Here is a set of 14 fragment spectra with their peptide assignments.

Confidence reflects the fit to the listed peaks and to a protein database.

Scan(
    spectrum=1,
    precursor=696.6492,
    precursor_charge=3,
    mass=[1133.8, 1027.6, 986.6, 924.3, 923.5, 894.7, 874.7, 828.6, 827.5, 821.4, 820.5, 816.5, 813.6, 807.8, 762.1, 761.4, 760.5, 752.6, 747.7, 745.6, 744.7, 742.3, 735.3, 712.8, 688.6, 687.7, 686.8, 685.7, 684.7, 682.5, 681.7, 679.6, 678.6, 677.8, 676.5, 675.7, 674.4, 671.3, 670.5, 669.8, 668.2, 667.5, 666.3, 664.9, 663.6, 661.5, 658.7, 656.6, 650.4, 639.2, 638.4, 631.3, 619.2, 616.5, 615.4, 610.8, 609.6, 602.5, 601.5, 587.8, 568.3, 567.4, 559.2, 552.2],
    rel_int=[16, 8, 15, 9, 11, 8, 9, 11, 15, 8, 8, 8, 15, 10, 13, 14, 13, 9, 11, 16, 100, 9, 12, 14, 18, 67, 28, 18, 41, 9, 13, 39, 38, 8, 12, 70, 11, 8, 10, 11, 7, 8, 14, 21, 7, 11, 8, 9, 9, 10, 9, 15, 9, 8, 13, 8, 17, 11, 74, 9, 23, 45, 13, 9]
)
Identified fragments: 742.3 is y5, 986.6 is y7, 567.4 is y8++, 744.7 is y11++, 601.5 is b5, 827.5 is b7, 552.2 is b9++, 609.6 is b10++, 602.5 is b5 isotope
What it could be:
1) RLDTDPEKFDEYM(ox)EQR - very likely
Elemental formula: C88H134N24O33S | Precursor error: -0.4 ppm | Observed mass: 2086.926 Da

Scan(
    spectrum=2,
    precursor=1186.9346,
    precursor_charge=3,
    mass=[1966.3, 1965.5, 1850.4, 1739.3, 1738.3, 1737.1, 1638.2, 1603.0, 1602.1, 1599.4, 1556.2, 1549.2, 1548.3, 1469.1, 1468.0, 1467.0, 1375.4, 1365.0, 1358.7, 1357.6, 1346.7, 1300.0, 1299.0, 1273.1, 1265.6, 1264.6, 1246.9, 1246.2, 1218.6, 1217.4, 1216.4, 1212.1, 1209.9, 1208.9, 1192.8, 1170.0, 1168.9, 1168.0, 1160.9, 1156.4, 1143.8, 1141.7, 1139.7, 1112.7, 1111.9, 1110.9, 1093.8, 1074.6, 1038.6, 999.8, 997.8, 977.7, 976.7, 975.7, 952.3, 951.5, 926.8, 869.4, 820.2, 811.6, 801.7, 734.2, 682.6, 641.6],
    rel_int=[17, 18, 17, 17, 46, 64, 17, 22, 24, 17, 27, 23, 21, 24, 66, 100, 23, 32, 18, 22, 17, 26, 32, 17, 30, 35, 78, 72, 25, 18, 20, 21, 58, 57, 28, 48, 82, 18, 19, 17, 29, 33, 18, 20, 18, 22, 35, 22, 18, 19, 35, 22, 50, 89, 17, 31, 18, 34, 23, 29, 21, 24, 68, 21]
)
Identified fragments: 682.6 is y6, 811.6 is y7, 997.8 is y9, 1110.9 is y10, 1299.0 is y12, 1467.0 is y14, 734.2 is y14++, 1093.8 is b10, 1192.8 is b11, 1365.0 is b13, 1737.1 is b17, 869.4 is b17++, 1216.4 is b24-H2O++, 1273.1 is b25-H2O++, 1111.9 is y10 isotope, 1300.0 is y12 isotope, 1468.0 is y14 isotope, 1738.3 is b17 isotope
What it could be:
1) EPLVVEEPAEVTASDAVLDQPASTLDAEPVELPK - very likely
Elemental formula: C156H252N36O58 | Precursor error: -1.6 ppm | Protein's organism: Selaginella moellendorffii | Observed mass: 3557.782 Da

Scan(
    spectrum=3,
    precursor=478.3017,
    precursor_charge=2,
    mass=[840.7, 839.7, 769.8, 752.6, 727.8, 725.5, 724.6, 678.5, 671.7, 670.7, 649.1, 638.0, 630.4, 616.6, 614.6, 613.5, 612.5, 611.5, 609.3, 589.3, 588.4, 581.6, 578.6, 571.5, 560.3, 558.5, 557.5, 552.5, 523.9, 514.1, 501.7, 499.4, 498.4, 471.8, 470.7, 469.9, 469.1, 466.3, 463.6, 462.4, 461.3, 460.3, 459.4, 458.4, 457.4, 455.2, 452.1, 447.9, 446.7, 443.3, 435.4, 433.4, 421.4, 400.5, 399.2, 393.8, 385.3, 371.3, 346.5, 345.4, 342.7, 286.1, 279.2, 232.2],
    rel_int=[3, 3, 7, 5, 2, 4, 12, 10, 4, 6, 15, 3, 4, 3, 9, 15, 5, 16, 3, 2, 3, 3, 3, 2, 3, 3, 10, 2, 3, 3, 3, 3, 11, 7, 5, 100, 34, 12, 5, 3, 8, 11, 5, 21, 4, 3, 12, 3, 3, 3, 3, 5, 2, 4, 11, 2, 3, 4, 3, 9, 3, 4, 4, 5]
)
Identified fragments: 232.2 is y2, 345.4 is y3, 458.4 is y4, 557.5 is y5, 498.4 is b5, 611.5 is b6, 724.6 is b7, 752.6 is y7-NH3, 469.1 is precursor-H2O++, 459.4 is y4 isotope, 499.4 is b5 isotope, 558.5 is y5 isotope, 612.5 is b6 isotope, 725.5 is b7 isotope
What it could be:
1) GEVLVLIGR - near certain
Elemental formula: C43H78N12O12 | Precursor error: +2.8 ppm | Protein's organism: Selaginella moellendorffii | Observed mass: 954.589 Da

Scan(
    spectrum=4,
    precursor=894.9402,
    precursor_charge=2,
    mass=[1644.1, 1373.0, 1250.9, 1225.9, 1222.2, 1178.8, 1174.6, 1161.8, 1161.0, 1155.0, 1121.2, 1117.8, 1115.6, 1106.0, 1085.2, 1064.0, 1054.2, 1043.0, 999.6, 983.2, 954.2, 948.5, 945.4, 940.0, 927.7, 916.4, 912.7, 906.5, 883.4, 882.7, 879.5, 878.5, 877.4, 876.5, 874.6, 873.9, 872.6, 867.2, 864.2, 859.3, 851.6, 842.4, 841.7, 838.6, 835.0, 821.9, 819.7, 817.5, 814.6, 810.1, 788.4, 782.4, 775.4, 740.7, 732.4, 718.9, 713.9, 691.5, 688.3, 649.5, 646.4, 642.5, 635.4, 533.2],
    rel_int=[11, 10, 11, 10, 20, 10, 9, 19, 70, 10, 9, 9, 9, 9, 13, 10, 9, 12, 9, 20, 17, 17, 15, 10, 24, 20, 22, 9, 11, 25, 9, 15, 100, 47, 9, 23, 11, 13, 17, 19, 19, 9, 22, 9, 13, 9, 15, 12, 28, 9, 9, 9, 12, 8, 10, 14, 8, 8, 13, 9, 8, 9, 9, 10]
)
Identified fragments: 740.7 is y6, 841.7 is y7, 912.7 is y8, 1225.9 is y11, 1373.0 is y12, 635.4 is b6, 877.4 is b8, 948.5 is b9, 1178.8 is b11-H2O, 878.5 is b8 isotope
What it could be:
1) DAETFAELATFFEAVK - very likely
Elemental formula: C83H121N17O27 | Precursor error: +2.3 ppm | Observed mass: 1787.866 Da

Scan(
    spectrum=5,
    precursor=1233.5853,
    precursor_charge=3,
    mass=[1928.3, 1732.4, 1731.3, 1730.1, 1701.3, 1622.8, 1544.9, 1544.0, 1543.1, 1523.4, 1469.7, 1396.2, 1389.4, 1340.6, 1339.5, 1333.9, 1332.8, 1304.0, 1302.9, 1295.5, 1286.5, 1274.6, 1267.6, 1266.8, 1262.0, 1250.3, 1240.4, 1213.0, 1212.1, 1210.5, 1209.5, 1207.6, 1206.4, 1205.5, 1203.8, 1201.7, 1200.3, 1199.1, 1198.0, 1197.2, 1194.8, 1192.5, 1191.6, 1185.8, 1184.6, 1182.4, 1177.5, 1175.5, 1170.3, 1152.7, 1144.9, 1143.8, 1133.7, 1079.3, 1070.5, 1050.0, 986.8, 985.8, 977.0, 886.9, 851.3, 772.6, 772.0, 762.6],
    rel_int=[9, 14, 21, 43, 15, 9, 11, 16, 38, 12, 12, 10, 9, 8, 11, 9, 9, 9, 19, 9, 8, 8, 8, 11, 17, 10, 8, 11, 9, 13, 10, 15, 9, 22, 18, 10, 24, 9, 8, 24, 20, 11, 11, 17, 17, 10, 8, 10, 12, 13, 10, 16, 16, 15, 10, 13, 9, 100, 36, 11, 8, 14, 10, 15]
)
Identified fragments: 762.6 is y7, 1133.7 is y10, 1262.0 is y11, 1332.8 is y12, 1543.1 is y14, 1701.3 is y16, 851.3 is y16++, 886.9 is y17++, 985.8 is y19++, 1050.0 is y20++, 1143.8 is y22++, 1730.1 is b16, 1928.3 is b18, 1079.3 is b21++, 1266.8 is b12-H2O, 1070.5 is b21-H2O++, 1175.5 is b23-H2O++, 1339.5 is b26-H2O++, 1267.6 is b12-H2O isotope, 1333.9 is y12 isotope, 1544.0 is y14 isotope
What it could be:
1) LGDAVAQENKEEESTQPTAGTPLAQENQEGTTQAR - very likely
Elemental formula: C150H244N46O63 | Precursor error: +1.0 ppm | Protein's organism: Selaginella moellendorffii | Observed mass: 3697.734 Da

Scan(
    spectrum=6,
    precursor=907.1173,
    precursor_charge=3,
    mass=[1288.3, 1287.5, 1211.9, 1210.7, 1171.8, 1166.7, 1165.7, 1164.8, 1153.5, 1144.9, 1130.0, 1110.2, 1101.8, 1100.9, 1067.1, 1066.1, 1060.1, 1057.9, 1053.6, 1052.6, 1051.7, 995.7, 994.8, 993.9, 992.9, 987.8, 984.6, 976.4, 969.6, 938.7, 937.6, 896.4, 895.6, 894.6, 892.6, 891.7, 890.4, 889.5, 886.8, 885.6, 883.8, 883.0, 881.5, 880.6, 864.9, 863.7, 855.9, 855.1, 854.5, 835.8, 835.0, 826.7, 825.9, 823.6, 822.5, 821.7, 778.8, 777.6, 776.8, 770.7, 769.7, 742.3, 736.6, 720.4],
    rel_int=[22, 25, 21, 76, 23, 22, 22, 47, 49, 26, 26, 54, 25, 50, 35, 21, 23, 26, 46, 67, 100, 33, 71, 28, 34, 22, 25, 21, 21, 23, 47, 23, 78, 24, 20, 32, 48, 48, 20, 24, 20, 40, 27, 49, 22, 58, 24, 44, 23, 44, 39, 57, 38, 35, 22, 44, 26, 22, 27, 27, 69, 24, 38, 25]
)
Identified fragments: 736.6 is y8, 823.6 is y9, 880.6 is y10, 937.6 is y11, 994.8 is y12, 1051.7 is y13, 1164.8 is y14, 778.8 is b14++, 835.0 is b15++, 863.7 is b16++, 992.9 is b20++, 1153.5 is b23++, 1287.5 is b27++, 984.6 is b9-NH3, 881.5 is y10 isotope, 938.7 is y11 isotope, 1052.6 is y13 isotope, 1165.7 is y14 isotope
What it could be:
1) NEHDSFAVTVLQTLLGGGGSFSSGGPGK - very likely
Elemental formula: C118H183N33O41 | Precursor error: +1.9 ppm | Observed mass: 2718.330 Da

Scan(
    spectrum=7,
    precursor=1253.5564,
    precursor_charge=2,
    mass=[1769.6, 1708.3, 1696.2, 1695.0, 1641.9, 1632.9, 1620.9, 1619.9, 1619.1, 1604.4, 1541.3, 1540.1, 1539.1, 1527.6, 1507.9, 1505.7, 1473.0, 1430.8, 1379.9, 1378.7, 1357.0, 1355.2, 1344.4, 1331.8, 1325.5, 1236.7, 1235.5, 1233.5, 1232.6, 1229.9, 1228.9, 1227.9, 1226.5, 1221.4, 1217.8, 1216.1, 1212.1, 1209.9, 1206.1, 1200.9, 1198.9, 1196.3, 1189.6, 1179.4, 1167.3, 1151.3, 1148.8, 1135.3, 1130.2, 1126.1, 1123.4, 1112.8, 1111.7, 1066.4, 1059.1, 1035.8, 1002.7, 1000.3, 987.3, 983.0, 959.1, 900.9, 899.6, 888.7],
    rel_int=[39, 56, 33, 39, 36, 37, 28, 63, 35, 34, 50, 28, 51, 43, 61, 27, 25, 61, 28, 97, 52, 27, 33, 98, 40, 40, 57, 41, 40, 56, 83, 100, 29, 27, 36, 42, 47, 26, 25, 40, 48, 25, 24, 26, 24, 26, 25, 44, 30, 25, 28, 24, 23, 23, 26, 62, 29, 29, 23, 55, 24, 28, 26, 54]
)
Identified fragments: 888.7 is y8, 1035.8 is y9, 1378.7 is y12, 1695.0 is y15, 899.6 is b7, 1227.9 is b10, 1619.1 is b13, 1111.7 is b9-NH3, 1209.9 is b10-H2O, 1228.9 is b10 isotope
What it could be:
1) DIEQYYSTQVDEM(ox)PM(ox)NVADLI - very likely
Elemental formula: C107H164N24O41S2 | Precursor error: +2.2 ppm | Protein's organism: Selaginella moellendorffii | Observed mass: 2505.098 Da

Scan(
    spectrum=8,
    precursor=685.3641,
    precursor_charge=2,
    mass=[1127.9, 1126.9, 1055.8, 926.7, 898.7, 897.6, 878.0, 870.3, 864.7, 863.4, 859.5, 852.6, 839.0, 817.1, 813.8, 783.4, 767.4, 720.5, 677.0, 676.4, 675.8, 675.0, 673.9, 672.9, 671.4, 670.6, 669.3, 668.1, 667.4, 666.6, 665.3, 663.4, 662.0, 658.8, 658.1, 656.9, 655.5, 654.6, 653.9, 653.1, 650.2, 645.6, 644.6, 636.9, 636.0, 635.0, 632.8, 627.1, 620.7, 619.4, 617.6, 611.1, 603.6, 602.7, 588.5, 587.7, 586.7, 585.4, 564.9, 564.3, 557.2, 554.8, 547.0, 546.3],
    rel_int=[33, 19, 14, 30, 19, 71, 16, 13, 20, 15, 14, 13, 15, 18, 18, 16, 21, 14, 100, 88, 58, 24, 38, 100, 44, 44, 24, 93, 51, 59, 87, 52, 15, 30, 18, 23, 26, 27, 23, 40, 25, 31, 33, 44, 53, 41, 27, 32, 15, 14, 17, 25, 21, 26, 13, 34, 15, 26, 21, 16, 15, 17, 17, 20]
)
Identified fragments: 897.6 is y8, 1127.9 is y10, 926.7 is b8, 1055.8 is b9, 1126.9 is b10, 676.4 is precursor-H2O++, 898.7 is y8 isotope
What it could be:
1) LEETPKVEEAPK - very likely
Elemental formula: C60H100N14O22 | Precursor error: -0.0 ppm | Observed mass: 1368.714 Da

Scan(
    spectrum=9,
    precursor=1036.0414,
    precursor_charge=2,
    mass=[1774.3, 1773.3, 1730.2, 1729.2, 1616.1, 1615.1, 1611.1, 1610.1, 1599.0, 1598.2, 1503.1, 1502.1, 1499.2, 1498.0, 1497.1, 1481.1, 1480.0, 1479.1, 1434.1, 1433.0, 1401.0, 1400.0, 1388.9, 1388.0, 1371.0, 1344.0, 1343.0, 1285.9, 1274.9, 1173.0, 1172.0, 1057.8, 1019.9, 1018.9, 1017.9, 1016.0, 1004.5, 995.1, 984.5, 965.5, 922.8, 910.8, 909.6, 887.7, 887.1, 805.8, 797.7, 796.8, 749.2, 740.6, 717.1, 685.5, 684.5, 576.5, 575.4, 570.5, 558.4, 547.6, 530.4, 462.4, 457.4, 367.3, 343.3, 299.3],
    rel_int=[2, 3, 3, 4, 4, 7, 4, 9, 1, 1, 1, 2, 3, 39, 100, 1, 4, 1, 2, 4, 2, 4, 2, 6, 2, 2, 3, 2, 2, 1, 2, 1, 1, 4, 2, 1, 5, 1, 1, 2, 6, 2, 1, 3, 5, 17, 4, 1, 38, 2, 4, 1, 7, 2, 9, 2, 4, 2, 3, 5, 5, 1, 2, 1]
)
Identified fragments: 457.4 is y4, 684.5 is y6, 797.7 is y7, 1343.0 is y12, 1400.0 is y13, 1497.1 is y14, 749.2 is y14++, 1610.1 is y15, 805.8 is y15++, 1773.3 is y16, 887.1 is y16++, 922.8 is y17++, 462.4 is b4, 575.4 is b5, 1388.0 is b13, 1615.1 is b15, 1729.2 is b16, 1480.0 is y14-NH3, 558.4 is b5-NH3, 576.5 is b5 isotope, 685.5 is y6 isotope, 1344.0 is y12 isotope, 1388.9 is b13 isotope, 1401.0 is y13 isotope, 1481.1 is y14-NH3 isotope, 1498.0 is y14 isotope, 1611.1 is y15 isotope, 1616.1 is b15 isotope, 1730.2 is b16 isotope, 1774.3 is y16 isotope
What it could be:
1) NLAYLPGGNNM(ox)LLNINPAR - near certain
Elemental formula: C90H147N27O27S | Precursor error: +0.1 ppm | Protein's organism: Selaginella moellendorffii | Observed mass: 2070.068 Da

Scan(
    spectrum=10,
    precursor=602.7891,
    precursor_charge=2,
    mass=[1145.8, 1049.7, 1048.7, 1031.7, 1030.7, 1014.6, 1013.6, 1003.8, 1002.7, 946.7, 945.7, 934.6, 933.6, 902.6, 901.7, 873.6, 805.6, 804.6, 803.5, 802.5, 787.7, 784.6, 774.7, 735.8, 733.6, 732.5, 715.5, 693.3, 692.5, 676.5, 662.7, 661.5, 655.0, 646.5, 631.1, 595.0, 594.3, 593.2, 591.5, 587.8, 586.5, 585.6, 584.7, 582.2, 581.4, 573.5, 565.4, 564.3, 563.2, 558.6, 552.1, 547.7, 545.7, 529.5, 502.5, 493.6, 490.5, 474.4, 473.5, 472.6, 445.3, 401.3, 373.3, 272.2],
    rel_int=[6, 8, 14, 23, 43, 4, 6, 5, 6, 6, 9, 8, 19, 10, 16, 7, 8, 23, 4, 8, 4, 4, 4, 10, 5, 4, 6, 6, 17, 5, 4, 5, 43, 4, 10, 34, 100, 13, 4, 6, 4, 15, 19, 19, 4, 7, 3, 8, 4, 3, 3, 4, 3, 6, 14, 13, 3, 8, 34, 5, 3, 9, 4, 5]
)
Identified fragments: 490.5 is y4, 676.5 is y5, 804.6 is y6, 933.6 is y7, 1048.7 is y8, 272.2 is b2, 401.3 is b3, 529.5 is b4, 715.5 is b5, 802.5 is b6, 901.7 is b7, 1030.7 is b8, 784.6 is b6-H2O, 1013.6 is b8-NH3, 873.6 is a7, 594.3 is precursor-H2O++, 803.5 is b6 isotope, 805.6 is y6 isotope, 902.6 is b7 isotope, 934.6 is y7 isotope, 1014.6 is b8-NH3 isotope, 1031.7 is b8 isotope, 1049.7 is y8 isotope
What it could be:
1) RDEQWSVER - near certain
Elemental formula: C50H77N17O18 | Precursor error: +0.3 ppm | Observed mass: 1203.564 Da

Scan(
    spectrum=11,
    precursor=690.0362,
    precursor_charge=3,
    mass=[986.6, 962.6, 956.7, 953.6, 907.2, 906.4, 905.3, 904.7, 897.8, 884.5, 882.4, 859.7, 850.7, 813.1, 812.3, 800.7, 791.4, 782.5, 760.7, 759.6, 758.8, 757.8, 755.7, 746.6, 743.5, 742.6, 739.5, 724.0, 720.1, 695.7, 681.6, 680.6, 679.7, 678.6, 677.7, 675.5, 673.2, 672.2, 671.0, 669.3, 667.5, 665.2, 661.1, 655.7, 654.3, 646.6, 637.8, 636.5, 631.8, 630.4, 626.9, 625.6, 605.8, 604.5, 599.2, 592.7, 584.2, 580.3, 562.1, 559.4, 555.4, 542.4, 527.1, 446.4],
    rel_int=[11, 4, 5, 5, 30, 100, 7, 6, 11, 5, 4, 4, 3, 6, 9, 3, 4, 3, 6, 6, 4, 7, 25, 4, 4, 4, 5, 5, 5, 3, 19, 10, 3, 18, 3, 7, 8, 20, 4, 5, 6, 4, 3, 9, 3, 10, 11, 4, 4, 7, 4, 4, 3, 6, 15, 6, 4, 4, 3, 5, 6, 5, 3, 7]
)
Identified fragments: 446.4 is y4, 559.4 is y5, 630.4 is y6, 906.4 is y18++, 555.4 is b6, 739.5 is b8, 655.7 is b14++, 755.7 is b16++, 812.3 is b17++, 646.6 is b14-H2O++
What it could be:
1) GTVPSLPSELSAAVEALNANK - very likely
Elemental formula: C89H150N24O32 | Precursor error: +1.0 ppm | Observed mass: 2067.087 Da

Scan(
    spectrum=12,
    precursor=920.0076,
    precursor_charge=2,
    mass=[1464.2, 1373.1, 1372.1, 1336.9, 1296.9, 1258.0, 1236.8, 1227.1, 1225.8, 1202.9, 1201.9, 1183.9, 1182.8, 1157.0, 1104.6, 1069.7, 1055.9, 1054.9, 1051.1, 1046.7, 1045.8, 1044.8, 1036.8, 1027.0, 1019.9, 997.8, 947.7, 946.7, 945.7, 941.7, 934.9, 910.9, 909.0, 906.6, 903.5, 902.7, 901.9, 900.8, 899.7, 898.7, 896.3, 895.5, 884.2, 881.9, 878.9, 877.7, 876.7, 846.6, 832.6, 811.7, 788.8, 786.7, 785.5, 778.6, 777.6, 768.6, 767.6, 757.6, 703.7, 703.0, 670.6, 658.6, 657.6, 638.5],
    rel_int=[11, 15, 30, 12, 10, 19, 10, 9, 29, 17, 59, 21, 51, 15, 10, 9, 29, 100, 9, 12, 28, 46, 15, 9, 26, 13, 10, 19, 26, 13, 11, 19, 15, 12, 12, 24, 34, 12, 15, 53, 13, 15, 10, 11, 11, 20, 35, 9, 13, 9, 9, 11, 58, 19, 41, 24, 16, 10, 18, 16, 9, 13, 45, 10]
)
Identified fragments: 657.6 is y7, 898.7 is y9, 997.8 is y10, 1054.9 is y11, 1201.9 is y12, 1372.1 is y14, 638.5 is b7, 941.7 is b10, 1182.8 is b12, 1464.2 is b15, 1296.9 is y13-H2O, 757.6 is a8, 767.6 is b8-H2O or y8-H2O, 768.6 is y8-NH3 or b8-NH3, 785.5 is y8 or b8, 1036.8 is b11-H2O or y11-H2O, 658.6 is y7 isotope, 899.7 is y9 isotope, 1055.9 is y11 isotope, 1183.9 is b12 isotope, 1202.9 is y12 isotope, 1373.1 is y14 isotope
What it could be:
1) GPDVVGLFGVLQPLADGGK - very likely
Elemental formula: C84H135N21O25 | Precursor error: +3.7 ppm | Protein's organism: Selaginella moellendorffii | Observed mass: 1838.001 Da

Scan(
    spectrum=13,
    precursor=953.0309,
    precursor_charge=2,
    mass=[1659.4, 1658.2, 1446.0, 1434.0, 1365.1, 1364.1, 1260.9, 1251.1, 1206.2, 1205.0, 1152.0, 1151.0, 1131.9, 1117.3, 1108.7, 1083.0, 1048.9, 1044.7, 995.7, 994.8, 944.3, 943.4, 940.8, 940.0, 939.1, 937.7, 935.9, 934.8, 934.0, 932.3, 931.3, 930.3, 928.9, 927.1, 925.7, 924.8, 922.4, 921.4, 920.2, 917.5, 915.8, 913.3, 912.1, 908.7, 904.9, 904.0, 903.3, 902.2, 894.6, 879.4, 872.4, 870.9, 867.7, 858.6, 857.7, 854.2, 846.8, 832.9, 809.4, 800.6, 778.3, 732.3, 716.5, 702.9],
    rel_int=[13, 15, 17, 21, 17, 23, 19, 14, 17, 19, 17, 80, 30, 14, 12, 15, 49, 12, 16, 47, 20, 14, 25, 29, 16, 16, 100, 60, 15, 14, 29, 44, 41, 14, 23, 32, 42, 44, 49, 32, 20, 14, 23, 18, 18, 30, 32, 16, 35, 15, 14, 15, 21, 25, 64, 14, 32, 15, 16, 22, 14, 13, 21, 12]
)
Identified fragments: 857.7 is y8, 994.8 is y9, 1151.0 is y11, 1364.1 is y13, 732.3 is y14++, 846.8 is y17++, 1048.9 is b11, 1446.0 is b15, 1658.2 is b17, 944.3 is precursor-H2O++, 858.6 is y8 isotope, 995.7 is y9 isotope, 1152.0 is y11 isotope, 1365.1 is y13 isotope, 1659.4 is b17 isotope
What it could be:
1) VNGATVNVGVHPSNVVITK - near certain
Elemental formula: C83H141N25O26 | Precursor error: -0.4 ppm | Protein's organism: Selaginella moellendorffii | Observed mass: 1904.047 Da

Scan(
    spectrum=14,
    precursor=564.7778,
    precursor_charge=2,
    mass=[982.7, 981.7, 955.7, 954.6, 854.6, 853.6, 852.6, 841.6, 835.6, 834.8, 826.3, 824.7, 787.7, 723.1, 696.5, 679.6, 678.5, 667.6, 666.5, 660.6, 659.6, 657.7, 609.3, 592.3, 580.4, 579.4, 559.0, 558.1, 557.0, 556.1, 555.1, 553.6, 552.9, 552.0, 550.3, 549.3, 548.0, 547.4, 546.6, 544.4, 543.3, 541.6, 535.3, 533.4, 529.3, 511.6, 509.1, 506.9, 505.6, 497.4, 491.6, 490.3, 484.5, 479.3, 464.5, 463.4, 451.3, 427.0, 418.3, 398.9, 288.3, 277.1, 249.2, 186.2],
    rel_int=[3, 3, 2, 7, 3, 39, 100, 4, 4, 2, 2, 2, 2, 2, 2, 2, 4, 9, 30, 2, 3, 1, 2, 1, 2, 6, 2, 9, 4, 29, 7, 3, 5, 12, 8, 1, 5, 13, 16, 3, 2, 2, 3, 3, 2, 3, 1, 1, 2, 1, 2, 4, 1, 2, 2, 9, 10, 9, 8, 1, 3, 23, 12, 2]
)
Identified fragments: 288.3 is y2, 451.3 is y3, 579.4 is y4, 666.5 is y5, 852.6 is y6, 427.0 is y6++, 981.7 is y7, 491.6 is y7++, 277.1 is b2, 463.4 is b3, 550.3 is b4, 678.5 is b5, 841.6 is b6, 954.6 is b7, 835.6 is y6-NH3, 249.2 is a2, 556.1 is precursor-H2O++, 464.5 is b3 isotope, 580.4 is y4 isotope, 667.6 is y5 isotope, 679.6 is b5 isotope, 853.6 is y6 isotope, 955.7 is b7 isotope
What it could be:
1) FEWSQYLR - near certain
Elemental formula: C54H73N13O14 | Precursor error: +0.9 ppm | Observed mass: 1127.541 Da

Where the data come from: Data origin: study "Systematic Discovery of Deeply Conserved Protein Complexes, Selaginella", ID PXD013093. The material is from Selaginella moellendorffii. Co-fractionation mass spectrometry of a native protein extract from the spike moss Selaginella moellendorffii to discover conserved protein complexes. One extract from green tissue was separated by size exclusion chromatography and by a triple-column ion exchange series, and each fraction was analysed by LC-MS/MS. The digest was prepared with trypsin. Measured on Orbitrap Fusion Lumos. Fragments were measured at unit resolution, so match them within 0.5 m/z.